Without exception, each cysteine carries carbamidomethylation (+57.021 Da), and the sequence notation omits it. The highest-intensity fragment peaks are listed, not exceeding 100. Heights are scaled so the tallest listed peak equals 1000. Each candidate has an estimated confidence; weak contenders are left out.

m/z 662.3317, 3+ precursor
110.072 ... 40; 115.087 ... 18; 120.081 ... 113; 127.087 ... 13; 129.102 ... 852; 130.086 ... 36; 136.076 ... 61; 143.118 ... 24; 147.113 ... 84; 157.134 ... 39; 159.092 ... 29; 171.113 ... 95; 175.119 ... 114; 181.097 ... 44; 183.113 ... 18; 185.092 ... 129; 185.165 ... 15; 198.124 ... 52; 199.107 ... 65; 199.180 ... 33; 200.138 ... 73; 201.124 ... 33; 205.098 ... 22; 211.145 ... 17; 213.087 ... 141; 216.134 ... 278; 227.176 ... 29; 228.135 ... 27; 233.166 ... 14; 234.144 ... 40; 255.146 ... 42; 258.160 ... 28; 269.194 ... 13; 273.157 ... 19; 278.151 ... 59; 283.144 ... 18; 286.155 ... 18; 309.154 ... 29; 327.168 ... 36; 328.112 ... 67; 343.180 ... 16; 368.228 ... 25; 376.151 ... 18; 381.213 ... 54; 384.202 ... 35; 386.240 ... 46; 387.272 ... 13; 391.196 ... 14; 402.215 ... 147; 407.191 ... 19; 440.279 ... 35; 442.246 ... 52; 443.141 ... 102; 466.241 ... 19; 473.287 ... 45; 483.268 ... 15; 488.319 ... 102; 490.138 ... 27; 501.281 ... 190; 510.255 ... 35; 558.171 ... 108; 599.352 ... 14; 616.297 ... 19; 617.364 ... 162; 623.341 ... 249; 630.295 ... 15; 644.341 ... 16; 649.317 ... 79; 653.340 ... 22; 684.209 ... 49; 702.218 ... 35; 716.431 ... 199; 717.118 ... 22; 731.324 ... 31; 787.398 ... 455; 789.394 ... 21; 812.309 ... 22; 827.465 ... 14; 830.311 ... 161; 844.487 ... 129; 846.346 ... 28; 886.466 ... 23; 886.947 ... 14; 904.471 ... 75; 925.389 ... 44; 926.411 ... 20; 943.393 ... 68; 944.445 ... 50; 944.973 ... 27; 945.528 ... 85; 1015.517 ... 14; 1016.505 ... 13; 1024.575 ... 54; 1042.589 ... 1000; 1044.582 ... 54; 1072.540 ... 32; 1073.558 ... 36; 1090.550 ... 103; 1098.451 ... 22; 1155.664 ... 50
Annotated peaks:
175.119  y1 +R
387.272  y3 +LV
488.319  y4 +T
617.364  y5 +E
716.431  y6 +V
844.487  y7 +Q
945.528  y8 +T
1042.589  y9 +P
1155.664  y10 +I
886.947  y16++
213.087  b2 +PD
328.112  b3 +D
443.141  b4 +D
558.171  b5 +D
702.218  b7 +GS
830.311  b8 +K
943.393  b9 +I
599.352  y5-H2O
827.465  y7-NH3
1024.575  y9-H2O
684.209  b7-H2O
812.309  b8-H2O
925.389  b9-H2O
185.092  a2
255.146  internal GSK-H2O
273.157  internal GSK
309.154  internal PTQ-H2O
327.168  internal PTQ
386.240  internal GSKI
ID: PDDDDGSKIPTQVETLVR
Match confidence: 99%
Other possibilities: none close
Modified residues: none; Elemental formula: C83H137N23O33; Calculated monoisotopic mass: 1983.9749 Da; Share of listed intensity explained: 41%; Bonds covered: 14 of 17; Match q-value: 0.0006; Protein: Uncharacterized protein (LOC100841407, I1GX33); Termini: one end was not made by the enzyme

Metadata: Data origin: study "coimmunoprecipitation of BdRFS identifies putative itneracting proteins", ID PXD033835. The sample under study is from Brachypodium distachyon. The sample: material: leaf; health: healthy; extract: co-immunoprecipitation eluate, in-gel trypsin digest. The protease used was trypsin. Mass spectrometer: Q Exactive HF. Processing: isotope clusters collapsed and converted to charge 1; other peaks left as measured.